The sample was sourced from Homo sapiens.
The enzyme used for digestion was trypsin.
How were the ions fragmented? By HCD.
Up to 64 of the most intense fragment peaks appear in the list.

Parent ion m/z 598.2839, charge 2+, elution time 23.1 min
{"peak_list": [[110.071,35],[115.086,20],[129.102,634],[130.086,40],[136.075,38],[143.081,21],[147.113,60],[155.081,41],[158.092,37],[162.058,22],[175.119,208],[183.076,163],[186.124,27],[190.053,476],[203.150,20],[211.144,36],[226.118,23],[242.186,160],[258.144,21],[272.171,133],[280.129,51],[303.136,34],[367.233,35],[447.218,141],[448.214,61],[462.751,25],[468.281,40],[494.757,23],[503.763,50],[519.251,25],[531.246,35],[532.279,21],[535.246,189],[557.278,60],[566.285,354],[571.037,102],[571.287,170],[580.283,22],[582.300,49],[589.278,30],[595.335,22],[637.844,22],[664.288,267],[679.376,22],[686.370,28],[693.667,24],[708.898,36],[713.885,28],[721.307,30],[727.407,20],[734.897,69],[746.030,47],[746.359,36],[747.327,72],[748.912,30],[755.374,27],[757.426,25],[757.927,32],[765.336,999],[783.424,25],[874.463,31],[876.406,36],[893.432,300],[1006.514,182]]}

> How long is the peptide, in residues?
10 amino acid residues.

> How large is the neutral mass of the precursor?
The value is 1194.553 Da, the product of (m/z − 1.00728) and 2.

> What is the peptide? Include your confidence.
{"(+42.01)-M(+15.99)LKTESSGER": "99%"}

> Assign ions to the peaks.
765.336 → y7
190.053 → b1
566.285 → prec-CH4SO++
893.432 → y8
664.288 → y6
175.119 → y1
535.246 → y5
1006.514 → y9
242.186 → internal-LK
447.218 → y8++
747.327 → y7-H2O
448.214 → y4
503.763 → y9++
468.281 → b4-CH4SO
158.092 → y1-NH3
876.406 → y8-NH3
367.233 → b3-CH4SO
303.136 → b2
589.278 → prec-H2O++
494.757 → y9-H2O++
162.058 → a1
532.279 → b4

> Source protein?
Neurabin-1 (PPP1R9A, Q9ULJ8), residues 1 to 10.